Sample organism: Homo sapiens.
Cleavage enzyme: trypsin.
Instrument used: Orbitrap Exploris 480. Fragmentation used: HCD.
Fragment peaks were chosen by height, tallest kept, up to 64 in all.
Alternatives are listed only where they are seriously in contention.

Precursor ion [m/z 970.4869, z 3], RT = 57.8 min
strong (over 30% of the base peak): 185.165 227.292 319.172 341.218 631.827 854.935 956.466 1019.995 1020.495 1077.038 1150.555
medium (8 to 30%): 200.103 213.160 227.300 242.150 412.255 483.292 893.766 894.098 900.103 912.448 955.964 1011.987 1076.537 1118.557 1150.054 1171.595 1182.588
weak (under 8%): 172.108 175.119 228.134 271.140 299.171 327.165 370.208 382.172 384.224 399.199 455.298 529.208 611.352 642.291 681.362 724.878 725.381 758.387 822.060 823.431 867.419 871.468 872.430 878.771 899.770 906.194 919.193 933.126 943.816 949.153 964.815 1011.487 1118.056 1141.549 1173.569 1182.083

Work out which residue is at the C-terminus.
R = arginine.

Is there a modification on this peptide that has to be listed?
Yes, the peptide has oxidation on M7.

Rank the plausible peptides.
LVQAAQM[+15.9949]LQSDPYSVPARDYLIDGSR
Conf.: near certain, 99%

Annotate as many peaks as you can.
172.11 internal-QA-28, 175.12 y1, 185.17 a2, 200.10 internal-QA, 213.16 b2, 228.13 internal-VQ, 242.15 internal-LQ, 271.14 internal-QAA, 299.17 internal-VQA, 319.17 y3, 341.22 b3, 370.21 internal-VQAA, 399.20 internal-QAAQ, 412.26 b4, 455.30 a5, 483.29 b5, 611.35 b6, 631.83 y11^2, 681.36 y12^2, 724.88 y13^2, 725.38 y13^2 13C, 758.39 b7, 823.43 y7, 854.94 y15^2, 871.47 b8, 899.77 y24^3, 912.45 y16^2, 949.15 prec-64^3, 955.96 y17^2, 956.47 y17^2 13C, 964.82 prec-17^3, 1011.49 y18-17^2, 1011.99 y18-17^2 13C, 1020.00 y18^2, 1020.50 y18^2 13C, 1076.54 y19^2, 1077.04 y19^2 13C, 1118.06 y20-64^2, 1141.55 y20-17^2, 1150.05 y20^2, 1150.56 y20^2 13C, 1173.57 b21-17^2, 1182.08 b21^2, 1182.59 b21^2 13C